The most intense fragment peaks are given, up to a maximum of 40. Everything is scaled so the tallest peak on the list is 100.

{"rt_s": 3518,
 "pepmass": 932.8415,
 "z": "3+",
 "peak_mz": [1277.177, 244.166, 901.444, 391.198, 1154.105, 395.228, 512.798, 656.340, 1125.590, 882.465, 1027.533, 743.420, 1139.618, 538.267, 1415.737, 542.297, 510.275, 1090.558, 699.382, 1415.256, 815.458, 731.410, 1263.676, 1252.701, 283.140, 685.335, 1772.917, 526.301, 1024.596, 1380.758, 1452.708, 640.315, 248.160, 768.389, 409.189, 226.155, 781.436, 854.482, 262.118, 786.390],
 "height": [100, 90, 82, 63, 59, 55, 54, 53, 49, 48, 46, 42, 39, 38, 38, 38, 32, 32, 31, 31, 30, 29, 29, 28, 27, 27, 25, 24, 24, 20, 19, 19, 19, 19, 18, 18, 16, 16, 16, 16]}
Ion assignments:
| m/z | ion |
|---|---|
| 226.155 | y2-H2O |
| 244.166 | y2 |
| 283.140 | internal-PGQ |
| 512.798 | y10 2+ |
| 526.301 | y5 |
| 743.420 | b7 |
| 854.482 | y8 |
| 1024.596 | y10 |
| 1139.618 | y11 |
| 1252.701 | y12 |
| 1277.177 | b25 2+ |
| 1380.758 | y13 |
| 1772.917 | b17 |
Likeliest peptide: FGRAPTLPSSTSTLQLDGLTRAPGQPK - 0.90
Calculated mass: 2795.4930 Da | Intensity explained: 35% | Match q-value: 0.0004 | Species: Mus musculus

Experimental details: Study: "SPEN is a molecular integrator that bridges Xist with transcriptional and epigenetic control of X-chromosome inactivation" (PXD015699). Organism: Mus musculus. Experimental condition: material: nuclear extract; extract: GFP-trap immunoprecipitate. Enzymatic digestion was performed using trypsin. Acquisition details: instrument Q Exactive HF-X, fragmentation HCD.